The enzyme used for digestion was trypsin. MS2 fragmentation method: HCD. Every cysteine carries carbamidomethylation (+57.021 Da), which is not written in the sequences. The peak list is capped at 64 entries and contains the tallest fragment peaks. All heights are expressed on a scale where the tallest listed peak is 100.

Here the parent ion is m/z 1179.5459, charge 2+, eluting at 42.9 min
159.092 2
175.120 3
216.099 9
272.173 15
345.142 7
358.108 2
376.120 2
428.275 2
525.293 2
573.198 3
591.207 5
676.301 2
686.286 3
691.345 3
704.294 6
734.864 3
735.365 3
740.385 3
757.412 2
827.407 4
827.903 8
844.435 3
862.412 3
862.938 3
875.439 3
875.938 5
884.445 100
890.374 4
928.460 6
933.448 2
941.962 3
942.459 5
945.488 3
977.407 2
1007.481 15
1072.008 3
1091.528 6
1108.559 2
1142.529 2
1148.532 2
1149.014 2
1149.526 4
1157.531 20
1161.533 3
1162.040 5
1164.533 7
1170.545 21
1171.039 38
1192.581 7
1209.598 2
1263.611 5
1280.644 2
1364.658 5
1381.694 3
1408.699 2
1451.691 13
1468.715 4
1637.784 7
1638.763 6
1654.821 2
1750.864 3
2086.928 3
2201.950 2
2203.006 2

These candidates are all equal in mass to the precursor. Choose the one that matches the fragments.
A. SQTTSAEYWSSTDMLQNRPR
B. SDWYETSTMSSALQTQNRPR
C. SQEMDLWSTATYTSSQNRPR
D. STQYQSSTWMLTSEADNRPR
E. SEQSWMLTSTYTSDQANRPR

C
Matched b and y ions by option: 7 for A, 4 for B, 26 for C, 4 for D and 6 for E.

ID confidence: confident, 99%
Fragment ions:
ion	m/z
y15++	884.445
prec-NH3++	1171.039
prec-H2O++	1170.545
y17++	1007.481
y2	272.173
y13-NH3	1451.691
b2	216.099
y14++	827.903
b3	345.142
y10-NH3	1192.581
y14-NH3	1637.784
b6	704.294
y9-NH3	1091.528
y8-NH3	928.460
y16++ isotope	942.459
b5	591.207
y12-NH3	1364.658
y15-NH3++	875.938
y11-NH3	1263.611
y13	1468.715
b7	890.374
y7-NH3	827.407
y18++	1072.008
y15-H2O++	875.439
y16++	941.962
b6-H2O	686.286
b5-H2O	573.198
y8	945.488
y13++ isotope	735.365
b18	2086.928
y7	844.435
y6-NH3	740.385
y1	175.120
y12++	691.345
y12	1381.694
y15-NH3	1750.864
y13++	734.864
y9	1108.559
y6	757.412
y11	1280.644
a6	676.301
b8	977.407
y16-NH3++	933.448
y14	1654.821
y3	428.275
int(EMD)	376.120
y4-NH3	525.293
y10	1209.598
int(EMD-H2O)	358.108
immonium W	159.092